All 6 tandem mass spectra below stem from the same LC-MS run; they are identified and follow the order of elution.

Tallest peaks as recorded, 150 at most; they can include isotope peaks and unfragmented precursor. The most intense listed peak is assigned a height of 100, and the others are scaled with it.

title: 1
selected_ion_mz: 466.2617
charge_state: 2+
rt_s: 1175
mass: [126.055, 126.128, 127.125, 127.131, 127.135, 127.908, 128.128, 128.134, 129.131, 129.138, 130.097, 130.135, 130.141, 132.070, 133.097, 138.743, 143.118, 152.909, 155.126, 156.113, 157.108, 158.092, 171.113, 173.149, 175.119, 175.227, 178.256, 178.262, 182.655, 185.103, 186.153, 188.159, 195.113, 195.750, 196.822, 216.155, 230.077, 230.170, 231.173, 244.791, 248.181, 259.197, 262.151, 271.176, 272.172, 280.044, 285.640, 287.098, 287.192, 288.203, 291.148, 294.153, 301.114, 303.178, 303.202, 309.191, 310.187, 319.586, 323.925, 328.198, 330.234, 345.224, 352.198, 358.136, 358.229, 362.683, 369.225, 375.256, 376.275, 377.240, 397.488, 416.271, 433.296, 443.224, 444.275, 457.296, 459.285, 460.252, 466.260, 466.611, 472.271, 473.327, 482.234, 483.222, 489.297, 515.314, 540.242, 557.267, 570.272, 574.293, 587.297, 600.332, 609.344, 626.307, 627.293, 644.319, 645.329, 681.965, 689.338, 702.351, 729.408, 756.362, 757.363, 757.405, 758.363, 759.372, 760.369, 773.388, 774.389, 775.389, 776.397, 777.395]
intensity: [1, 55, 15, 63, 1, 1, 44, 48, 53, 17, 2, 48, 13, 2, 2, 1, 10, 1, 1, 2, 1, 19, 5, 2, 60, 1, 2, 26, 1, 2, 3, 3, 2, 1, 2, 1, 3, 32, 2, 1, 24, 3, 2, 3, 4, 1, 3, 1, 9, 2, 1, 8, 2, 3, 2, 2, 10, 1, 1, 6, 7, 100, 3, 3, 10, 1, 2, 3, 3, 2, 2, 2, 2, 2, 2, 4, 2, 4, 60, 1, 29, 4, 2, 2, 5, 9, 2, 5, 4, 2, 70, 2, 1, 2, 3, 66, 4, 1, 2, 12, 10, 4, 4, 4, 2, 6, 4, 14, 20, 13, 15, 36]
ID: [+229.1629]-GANDGIR (confidence 99%)
Matched intensity: 74%
Cleavages seen: 6 of 6
Fragment annotation: y(3) = 345.22, b(4) = 587.30, b(5) = 644.32, tag reporter = 127.13, parent++ = 466.26, y(1) = 175.12, tag reporter = 126.13, tag reporter = 129.13, tag reporter = 128.13, tag reporter = 130.14, tag reporter = 128.13, whole tag = 230.17, b(3) = 472.27, y(1)-NH3 = 158.09, tag reporter = 129.14, tag reporter = 127.13, tag reporter = 130.14, a(6) = 729.41, b(2) = 358.23, internal GI-CO = 143.12, b(1) = 287.19, a(2) = 330.23, y(3)-NH3 = 328.20, internal GI = 171.11, y(5)-NH3 = 557.27, b(6) = 757.41, b(4)-NH3 = 570.27, y(4) = 460.25, y(2)-NH3 = 271.18, internal ANDG = 358.14, b(5)-NH3 = 627.29, a(1) = 259.20, internal ND = 230.08, b(5)-H2O = 626.31, y(4)-NH3 = 443.22, y(5) = 574.29, a(3) = 444.28, internal AND = 301.11, y(2) = 288.20, whole tag isotope = 231.17, internal NDG = 287.10, tag reporter = 127.14, y(1)-H2O = 157.11

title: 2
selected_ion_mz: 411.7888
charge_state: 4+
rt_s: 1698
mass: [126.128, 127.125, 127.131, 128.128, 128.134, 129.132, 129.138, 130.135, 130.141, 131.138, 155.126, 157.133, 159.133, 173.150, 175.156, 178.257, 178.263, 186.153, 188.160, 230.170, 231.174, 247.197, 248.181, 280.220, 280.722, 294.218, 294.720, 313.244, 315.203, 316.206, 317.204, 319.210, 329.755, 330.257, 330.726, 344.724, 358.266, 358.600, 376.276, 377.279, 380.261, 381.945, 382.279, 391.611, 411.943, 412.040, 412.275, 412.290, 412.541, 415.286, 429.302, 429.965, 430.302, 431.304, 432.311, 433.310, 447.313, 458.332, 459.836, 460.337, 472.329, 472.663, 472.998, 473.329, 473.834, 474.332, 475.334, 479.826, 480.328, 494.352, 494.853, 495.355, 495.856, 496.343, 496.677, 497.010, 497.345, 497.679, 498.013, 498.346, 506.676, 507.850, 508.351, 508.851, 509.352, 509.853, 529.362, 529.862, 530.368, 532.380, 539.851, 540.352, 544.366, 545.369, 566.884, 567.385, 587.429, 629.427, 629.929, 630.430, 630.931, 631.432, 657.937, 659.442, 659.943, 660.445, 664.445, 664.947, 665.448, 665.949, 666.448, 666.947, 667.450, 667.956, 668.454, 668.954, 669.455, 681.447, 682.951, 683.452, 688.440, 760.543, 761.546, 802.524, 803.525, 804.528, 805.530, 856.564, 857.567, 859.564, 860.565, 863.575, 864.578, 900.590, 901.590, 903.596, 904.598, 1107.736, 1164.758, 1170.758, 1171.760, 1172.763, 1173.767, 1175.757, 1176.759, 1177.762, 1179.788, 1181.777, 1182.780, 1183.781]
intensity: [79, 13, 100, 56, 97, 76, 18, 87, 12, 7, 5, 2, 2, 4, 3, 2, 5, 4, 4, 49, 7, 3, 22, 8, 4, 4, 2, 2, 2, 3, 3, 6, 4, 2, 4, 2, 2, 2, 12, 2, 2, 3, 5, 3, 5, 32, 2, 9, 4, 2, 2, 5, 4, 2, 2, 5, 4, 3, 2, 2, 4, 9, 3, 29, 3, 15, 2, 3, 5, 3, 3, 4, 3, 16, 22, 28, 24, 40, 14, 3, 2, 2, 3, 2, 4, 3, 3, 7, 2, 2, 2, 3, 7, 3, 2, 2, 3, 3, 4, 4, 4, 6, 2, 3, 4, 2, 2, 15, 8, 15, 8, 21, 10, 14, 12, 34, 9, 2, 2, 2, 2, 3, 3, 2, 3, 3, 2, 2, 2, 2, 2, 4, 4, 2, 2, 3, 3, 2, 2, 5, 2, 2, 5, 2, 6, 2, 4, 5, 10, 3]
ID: [+229.1629]-K[+229.1629]VGK[+229.1629]APK[+229.1629] (confidence 90%)
Matched intensity: 50%
Cleavages seen: 5 of 6
Fragment annotation: tag reporter = 127.13, tag reporter = 128.13, tag reporter = 130.14, tag reporter = 126.13, tag reporter = 129.13, tag reporter = 128.13, whole tag = 230.17, y(2) = 473.33, tag reporter = 129.14, y(2) isotope = 474.33, tag reporter = 127.13, tag reporter = 130.14, y(1) = 376.28, y(3) = 544.37, tag reporter = 131.14, whole tag isotope = 231.17, b(1)++ = 294.22, y(3) isotope = 545.37, y(5)++ = 479.83, y(6)++ = 529.36, b(1) = 587.43, y(1) isotope = 377.28, b(1)++ isotope = 294.72, y(1)-H2O = 358.27, y(2) 2nd isotope = 475.33

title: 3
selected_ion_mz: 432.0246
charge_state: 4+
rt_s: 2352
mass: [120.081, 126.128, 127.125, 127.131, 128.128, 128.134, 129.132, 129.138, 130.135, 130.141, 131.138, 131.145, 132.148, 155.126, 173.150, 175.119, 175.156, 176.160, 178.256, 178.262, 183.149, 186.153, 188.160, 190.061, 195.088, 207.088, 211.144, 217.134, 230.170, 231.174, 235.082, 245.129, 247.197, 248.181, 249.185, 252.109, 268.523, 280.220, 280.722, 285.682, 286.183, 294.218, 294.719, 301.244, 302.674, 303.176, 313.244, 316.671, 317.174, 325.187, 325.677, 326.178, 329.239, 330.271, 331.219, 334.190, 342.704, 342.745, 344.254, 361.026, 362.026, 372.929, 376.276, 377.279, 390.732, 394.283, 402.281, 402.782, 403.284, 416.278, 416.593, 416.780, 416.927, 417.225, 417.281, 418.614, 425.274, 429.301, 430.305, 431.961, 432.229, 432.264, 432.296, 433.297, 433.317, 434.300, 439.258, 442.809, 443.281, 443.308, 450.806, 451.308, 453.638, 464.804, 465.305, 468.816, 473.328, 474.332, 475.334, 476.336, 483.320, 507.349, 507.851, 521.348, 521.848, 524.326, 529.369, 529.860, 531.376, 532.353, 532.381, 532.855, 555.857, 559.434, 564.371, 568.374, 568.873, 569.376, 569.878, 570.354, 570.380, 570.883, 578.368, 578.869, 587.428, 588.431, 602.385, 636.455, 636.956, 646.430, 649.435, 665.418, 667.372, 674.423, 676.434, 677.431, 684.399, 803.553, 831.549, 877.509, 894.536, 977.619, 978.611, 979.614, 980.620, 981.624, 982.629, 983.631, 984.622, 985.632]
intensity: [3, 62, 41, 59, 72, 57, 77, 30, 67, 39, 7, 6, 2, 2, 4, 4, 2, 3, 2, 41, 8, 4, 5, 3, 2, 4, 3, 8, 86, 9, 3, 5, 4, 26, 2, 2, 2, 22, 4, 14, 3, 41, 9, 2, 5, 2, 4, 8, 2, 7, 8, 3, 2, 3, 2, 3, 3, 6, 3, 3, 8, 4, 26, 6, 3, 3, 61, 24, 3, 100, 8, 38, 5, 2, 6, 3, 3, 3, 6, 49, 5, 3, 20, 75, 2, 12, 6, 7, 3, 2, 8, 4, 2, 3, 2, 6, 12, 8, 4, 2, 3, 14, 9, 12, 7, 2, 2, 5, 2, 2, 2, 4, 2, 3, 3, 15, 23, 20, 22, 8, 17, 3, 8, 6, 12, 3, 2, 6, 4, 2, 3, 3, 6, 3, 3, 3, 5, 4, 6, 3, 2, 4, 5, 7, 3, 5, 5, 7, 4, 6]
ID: [+229.1629]-K[+229.1629]PFPINHGK[+229.1629] (confidence 99%)
Matched intensity: 55%
Cleavages seen: 7 of 8
Fragment annotation: b(3)++ = 416.28, whole tag = 230.17, tag reporter = 129.13, tag reporter = 128.13, tag reporter = 130.14, tag reporter = 126.13, tag reporter = 127.13, tag reporter = 128.13, b(1)++ = 294.22, tag reporter = 127.13, tag reporter = 130.14, b(3)++ isotope = 416.78, tag reporter = 129.14, y(1) = 376.28, y(3)++ = 285.68, b(5)++ = 521.35, b(1) = 587.43, whole tag isotope = 231.17, b(1)++ isotope = 294.72, y(3) = 570.35, b(6)++ = 578.37, internal PIN = 325.19, tag reporter = 131.14, b(5)++ isotope = 521.85, y(1) isotope = 377.28, b(6)++ isotope = 578.87, y(4)-NH3 = 667.37, y(6)-NH3++ = 439.26, b(2)++ = 342.75, b(3) = 831.55, tag reporter = 131.15, b(3)++ 2nd isotope = 417.28, y(4) = 684.40, a(3) = 803.55, y(4)-NH3++ = 334.19, b(1) isotope = 588.43, y(6)-NH3 = 877.51, y(5)-NH3++ = 390.73, b(4)++ = 464.80, a(1) = 559.43, y(3)++ isotope = 286.18, y(4)++ = 342.70, immonium F = 120.08, y(6) = 894.54, b(4)++ isotope = 465.31

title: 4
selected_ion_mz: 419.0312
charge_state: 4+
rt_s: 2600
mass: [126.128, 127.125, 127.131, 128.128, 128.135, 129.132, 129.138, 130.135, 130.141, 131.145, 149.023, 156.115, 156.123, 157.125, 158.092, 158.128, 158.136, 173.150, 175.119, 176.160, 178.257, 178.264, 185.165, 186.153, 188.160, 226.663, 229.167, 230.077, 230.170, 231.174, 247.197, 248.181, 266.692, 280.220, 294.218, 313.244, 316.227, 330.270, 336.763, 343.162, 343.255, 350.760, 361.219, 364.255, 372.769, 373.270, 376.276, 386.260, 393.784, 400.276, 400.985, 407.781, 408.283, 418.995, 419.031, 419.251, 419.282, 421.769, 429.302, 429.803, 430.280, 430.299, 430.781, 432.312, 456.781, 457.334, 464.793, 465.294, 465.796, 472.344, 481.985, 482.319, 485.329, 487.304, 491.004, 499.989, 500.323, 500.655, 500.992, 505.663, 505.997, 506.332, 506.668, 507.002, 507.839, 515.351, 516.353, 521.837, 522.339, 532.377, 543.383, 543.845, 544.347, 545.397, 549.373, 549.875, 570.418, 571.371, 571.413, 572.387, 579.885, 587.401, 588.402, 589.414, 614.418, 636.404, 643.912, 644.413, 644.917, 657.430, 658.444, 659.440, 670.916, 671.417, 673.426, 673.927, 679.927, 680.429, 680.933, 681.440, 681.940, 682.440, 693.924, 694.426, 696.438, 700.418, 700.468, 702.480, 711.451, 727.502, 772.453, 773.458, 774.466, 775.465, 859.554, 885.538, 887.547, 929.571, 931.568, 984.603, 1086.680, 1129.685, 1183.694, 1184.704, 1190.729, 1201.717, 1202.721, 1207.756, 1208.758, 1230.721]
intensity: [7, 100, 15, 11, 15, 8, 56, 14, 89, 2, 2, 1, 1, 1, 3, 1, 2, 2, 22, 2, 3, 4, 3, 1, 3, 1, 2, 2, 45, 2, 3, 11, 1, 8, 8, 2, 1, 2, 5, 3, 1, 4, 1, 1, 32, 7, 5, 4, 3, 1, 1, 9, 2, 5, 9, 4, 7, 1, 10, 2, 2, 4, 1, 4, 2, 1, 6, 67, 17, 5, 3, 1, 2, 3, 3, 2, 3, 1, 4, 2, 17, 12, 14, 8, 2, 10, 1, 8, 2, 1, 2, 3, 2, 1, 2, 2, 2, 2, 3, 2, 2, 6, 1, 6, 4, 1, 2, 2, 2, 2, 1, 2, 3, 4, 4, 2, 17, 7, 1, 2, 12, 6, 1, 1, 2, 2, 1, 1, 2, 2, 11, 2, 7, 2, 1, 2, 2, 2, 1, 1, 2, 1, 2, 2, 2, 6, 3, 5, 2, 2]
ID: [+229.1629]-K[+229.1629]LNDLVK[+229.1629]R (confidence 99%)
Matched intensity: 63%
Cleavages seen: 7 of 7
Fragment annotation: tag reporter = 127.13, tag reporter = 130.14, b(4)++ = 465.29, tag reporter = 129.14, whole tag = 230.17, y(4)++ = 372.77, y(1) = 175.12, b(4)++ isotope = 465.80, tag reporter = 128.14, tag reporter = 127.13, tag reporter = 130.14, tag reporter = 128.13, y(2)-NH3 = 515.35, b(3)++ = 407.78, parent++++ = 419.03, tag reporter = 129.13, b(5)++ = 521.84, b(1)++ = 294.22, parent++++ isotope = 419.28, tag reporter = 126.13, y(4)++ isotope = 373.27, y(3)-NH3 = 614.42, b(2)++ = 350.76, y(1)-NH3 = 158.09, y(7)++ = 543.85, internal LND = 343.16, y(6)++ = 487.30, y(7) = 1086.68, b(5)++ isotope = 522.34, b(6)++ = 571.37, y(7)++ isotope = 544.35, b(3)++ isotope = 408.28, whole tag isotope = 231.17, y(4)-NH3 = 727.50, tag reporter = 131.15, internal LVK[+229.1629] = 570.42, y(5)++ = 430.28, b(4)-NH3++ = 456.78, y(2)-NH3 isotope = 516.35, y(5) = 859.55, y(5)-NH3++ = 421.77, y(5)++ isotope = 430.78, y(3)++ = 316.23, y(2)++ = 266.69, y(4)-NH3++ = 364.26, y(2) = 532.38

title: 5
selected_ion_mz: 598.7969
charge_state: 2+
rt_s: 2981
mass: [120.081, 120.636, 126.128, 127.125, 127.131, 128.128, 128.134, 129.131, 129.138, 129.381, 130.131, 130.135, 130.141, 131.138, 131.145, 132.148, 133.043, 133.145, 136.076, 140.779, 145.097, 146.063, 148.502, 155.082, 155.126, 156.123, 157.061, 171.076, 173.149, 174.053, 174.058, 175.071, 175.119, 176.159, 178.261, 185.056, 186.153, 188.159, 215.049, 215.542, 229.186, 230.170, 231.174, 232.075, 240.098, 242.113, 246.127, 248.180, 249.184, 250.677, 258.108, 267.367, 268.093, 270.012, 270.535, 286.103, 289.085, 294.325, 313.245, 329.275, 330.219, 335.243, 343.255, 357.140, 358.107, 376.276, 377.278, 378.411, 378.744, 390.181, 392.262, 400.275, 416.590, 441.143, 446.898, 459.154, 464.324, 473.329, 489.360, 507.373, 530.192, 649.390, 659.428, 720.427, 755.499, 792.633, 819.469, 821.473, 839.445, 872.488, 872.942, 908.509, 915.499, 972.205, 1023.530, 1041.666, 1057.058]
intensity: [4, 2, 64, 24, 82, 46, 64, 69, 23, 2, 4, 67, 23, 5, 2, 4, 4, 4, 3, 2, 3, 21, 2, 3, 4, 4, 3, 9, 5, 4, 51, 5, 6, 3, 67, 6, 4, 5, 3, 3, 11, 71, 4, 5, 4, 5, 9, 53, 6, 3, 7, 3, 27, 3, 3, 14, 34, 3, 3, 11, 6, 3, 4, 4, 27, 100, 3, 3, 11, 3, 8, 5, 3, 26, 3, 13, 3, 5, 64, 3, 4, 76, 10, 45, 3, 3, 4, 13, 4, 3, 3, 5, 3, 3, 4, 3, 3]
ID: [+42.0106]-MDSTAC[+57.0215]LK[+229.1629] (confidence 99%)
Matched intensity: 69%
Cleavages seen: 7 of 7
Fragment annotation: y(1) = 376.28, tag reporter = 127.13, y(3) = 649.39, whole tag = 230.17, tag reporter = 129.13, tag reporter = 130.14, y(2) = 489.36, tag reporter = 128.13, tag reporter = 126.13, b(1) = 174.06, tag reporter = 128.13, y(4) = 720.43, b(2) = 289.09, b(3)-H2O = 358.11, tag reporter = 127.13, tag reporter = 130.14, tag reporter = 129.14, a(1) = 146.06, b(4)-H2O = 459.15, y(5) = 821.47, internal AC[+57.0215] = 232.08, tag reporter = 131.14, y(6) = 908.51, immonium C(cam) = 133.04, y(7) = 1023.53, b(5)-H2O = 530.19, tag reporter = 130.13, whole tag isotope = 231.17, y(1) isotope = 377.28, tag reporter = 131.15

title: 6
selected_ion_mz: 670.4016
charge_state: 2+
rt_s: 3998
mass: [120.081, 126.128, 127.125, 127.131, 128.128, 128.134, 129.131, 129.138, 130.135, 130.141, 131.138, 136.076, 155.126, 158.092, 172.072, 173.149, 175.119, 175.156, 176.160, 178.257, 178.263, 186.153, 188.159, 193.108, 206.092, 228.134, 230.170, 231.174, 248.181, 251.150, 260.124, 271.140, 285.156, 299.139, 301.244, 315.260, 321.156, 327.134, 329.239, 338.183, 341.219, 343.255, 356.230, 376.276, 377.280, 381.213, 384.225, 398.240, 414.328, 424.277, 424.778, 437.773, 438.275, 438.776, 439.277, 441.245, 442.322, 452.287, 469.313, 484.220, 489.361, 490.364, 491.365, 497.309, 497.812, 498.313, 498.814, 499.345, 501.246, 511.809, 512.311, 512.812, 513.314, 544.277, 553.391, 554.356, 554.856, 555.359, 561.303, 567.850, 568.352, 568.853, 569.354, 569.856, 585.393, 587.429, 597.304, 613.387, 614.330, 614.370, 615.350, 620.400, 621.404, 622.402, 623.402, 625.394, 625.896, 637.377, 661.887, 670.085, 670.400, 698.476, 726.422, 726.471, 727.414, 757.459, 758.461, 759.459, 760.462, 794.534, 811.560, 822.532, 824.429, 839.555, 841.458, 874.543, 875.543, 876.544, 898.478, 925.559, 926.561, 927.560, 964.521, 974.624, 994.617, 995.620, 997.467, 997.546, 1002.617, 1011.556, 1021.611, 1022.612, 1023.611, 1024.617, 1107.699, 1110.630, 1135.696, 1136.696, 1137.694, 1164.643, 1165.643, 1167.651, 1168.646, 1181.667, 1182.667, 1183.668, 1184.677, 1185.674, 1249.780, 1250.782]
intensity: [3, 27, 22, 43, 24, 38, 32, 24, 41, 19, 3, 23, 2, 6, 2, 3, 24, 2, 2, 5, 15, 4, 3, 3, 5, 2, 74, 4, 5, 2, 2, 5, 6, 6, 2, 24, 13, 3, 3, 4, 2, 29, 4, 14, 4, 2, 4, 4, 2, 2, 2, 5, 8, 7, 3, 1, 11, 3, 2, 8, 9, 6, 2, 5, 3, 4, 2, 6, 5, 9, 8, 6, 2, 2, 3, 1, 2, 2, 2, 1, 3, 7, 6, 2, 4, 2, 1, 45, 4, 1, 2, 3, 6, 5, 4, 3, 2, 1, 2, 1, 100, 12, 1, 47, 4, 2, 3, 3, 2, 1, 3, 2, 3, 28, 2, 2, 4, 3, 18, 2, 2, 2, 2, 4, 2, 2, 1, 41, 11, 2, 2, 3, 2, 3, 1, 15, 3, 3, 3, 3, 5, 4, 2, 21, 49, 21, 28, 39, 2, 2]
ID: [+229.1629]-IVGNLLYYR (confidence 99%)
Matched intensity: 64%
Cleavages seen: 8 of 8
Fragment annotation: parent++ = 670.40, whole tag = 230.17, b(5) = 726.47, b(4) = 613.39, tag reporter = 127.13, y(8) = 997.55, tag reporter = 130.14, tag reporter = 128.13, tag reporter = 129.13, b(1) = 343.26, b(6) = 839.56, tag reporter = 126.13, a(1) = 315.26, y(1) = 175.12, tag reporter = 128.13, tag reporter = 129.14, immonium Y = 136.08, tag reporter = 127.13, tag reporter = 130.14, y(7) = 898.48, y(2)-NH3 = 321.16, a(5) = 698.48, b(2) = 442.32, b(7) = 1002.62, y(3)-NH3 = 484.22, b(3) = 499.35, internal GNL = 285.16, y(1)-NH3 = 158.09, internal YY-CO = 299.14, internal VGN = 271.14, y(3) = 501.25, a(4) = 585.39, internal VGNL = 384.23, y(5) = 727.41, whole tag isotope = 231.17, a(7) = 974.62, y(2) = 338.18, y(4) = 614.33, internal GNLL = 398.24, a(6) = 811.56, y(6)-NH3 = 824.43, internal YY = 327.13, tag reporter = 131.14, y(6) = 841.46, a(2) = 414.33, internal GN = 172.07, parent-NH3++ = 661.89, internal NLL = 341.22, internal NL = 228.13, b(6)-NH3 = 822.53, y(4)-NH3 = 597.30

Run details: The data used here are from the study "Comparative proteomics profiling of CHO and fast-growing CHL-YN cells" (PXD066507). The sample material stems from Cricetulus griseus. The protease used was trypsin. Fragmentation was carried out by HCD, with Orbitrap Fusion Lumos as the instrument.